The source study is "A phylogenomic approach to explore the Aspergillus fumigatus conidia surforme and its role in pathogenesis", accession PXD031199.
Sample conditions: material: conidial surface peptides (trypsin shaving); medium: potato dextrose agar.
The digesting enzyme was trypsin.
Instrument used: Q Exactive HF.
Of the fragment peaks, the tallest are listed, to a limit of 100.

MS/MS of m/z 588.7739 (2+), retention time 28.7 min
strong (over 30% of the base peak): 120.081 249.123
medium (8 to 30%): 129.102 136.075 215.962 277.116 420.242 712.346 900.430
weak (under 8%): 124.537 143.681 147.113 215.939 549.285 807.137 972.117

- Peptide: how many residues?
  The peptide is 10 residues long.

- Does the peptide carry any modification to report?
  No, none to report.

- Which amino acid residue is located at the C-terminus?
  K (lysine).

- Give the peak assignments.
  147.11 (y1 +K), 420.24 (y4 +SSV), 549.29 (y5 +E), 712.35 (y6 +Y), 900.43 (y8 +ST), 277.12 (b2 +FE), 129.10 (y1-H2O), 249.12 (a2), 120.08 (imm. F), 136.08 (imm. Y)

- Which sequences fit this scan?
  FESTYESSVK (prob. 99%)